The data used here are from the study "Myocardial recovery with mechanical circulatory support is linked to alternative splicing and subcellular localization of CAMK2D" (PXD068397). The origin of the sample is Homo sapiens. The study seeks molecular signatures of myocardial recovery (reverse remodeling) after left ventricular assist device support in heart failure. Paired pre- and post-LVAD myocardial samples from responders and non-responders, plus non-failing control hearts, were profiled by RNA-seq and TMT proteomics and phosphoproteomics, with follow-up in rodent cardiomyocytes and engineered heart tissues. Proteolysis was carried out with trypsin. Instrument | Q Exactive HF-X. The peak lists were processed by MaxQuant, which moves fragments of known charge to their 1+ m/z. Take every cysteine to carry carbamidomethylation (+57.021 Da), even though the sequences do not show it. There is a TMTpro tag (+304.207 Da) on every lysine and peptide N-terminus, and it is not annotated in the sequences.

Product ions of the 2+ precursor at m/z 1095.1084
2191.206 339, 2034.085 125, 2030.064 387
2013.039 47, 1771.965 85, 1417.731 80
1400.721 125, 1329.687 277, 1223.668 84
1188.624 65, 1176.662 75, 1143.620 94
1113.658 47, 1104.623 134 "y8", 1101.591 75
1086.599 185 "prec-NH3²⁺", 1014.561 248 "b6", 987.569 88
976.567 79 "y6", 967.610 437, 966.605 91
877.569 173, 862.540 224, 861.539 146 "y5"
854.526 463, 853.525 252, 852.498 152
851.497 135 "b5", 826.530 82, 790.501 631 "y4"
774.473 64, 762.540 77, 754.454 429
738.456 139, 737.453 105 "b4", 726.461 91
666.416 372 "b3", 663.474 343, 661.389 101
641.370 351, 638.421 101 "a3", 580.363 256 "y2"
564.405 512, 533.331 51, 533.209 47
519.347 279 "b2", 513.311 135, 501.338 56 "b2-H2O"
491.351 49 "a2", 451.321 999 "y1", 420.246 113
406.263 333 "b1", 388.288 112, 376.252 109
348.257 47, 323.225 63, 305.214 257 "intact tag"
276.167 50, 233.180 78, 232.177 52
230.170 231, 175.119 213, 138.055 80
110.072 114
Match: TLFANYAGADAPIEK
ID confidence: confident
Alternatives: nothing close
PTMs: only the fixed ones | Explained intensity: 37% | Bonds covered: 12 of 14 | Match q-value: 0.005 | Protein match: Myosin-7 (MYH7, P12883) | Location: 619-633 | Neutral mass: 2188.202 Da | Residues the ladder does not order: G8-A9, P12-I13